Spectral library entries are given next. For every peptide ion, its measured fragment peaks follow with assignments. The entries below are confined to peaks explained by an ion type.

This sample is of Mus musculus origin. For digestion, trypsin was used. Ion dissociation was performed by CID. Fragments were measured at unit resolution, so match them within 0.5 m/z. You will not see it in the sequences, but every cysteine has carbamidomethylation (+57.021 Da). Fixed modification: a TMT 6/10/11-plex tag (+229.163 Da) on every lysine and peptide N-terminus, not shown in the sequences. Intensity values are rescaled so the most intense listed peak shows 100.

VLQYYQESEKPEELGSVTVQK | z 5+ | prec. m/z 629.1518
376.28 38 y1
448.74 32 b5++
504.30 98 y2
505.38 18 y2 isotope
570.39 29 b3
704.34 12 y4
708.60 100 y11++
749.57 50 y16+++
864.05 59 b10++
Probability correct: 99%

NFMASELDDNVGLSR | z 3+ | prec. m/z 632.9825
262.14 36 y2
347.24 8 b4++
375.18 26 y3
432.15 84 y4
433.14 18 y4 isotope
494.85 14 y9++
511.93 100 b7++
531.16 17 y5
560.15 10 b8-H2O++
603.17 15 y11++
605.19 13 b3-NH3
645.19 9 y6
683.93 28 b10++
693.08 23 b4
724.32 17 b11-H2O++
733.14 93 b11++
760.11 22 y7
760.93 13 y7 isotope
761.62 45 b12++
809.36 12 b13-H2O++
818.85 80 b13++
862.13 33 b14++
875.24 52 y8
876.25 20 y8 isotope
909.16 38 b6
910.17 19 b6 isotope
988.28 8 y9
Probability correct: 99%

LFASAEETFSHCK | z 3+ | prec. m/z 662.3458
343.14 12 b1
376.15 41 y1
377.15 9 y1 isotope
380.58 16 y4++
454.33 18 y5++
504.75 45 y6++
530.79 14 b8-H2O++
536.17 79 y2
537.01 13 y2 isotope
539.91 17 b8++
569.07 21 y7++
630.18 16 b4-H2O
656.26 100 prec-H2O+++
673.13 35 y3
674.07 14 y3 isotope
716.21 21 b11-H2O++
719.24 24 b5
720.07 7 b5 isotope
725.39 14 b11++
760.16 39 y4
805.28 28 b12++
821.84 22 y12++
848.22 28 b6
977.38 38 b7
1078.46 21 b8
Probability correct: 99%

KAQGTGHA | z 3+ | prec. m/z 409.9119
227.16 3 y2
380.24 96 b7+++
403.95 47 prec-H2O+++
472.81 12 b5++
501.35 100 b6++
569.88 11 b7++
Probability correct: 90%

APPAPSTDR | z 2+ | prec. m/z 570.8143
175.27 9 y1
272.31 6 y2-H2O
273.28 19 a1
301.30 54 b1
420.93 30 y8++
561.94 25 prec-H2O++
566.37 11 b4
743.34 3 y7
750.40 3 b6
840.35 100 y8
841.35 18 y8 isotope
966.61 29 b8
Probability correct: 98%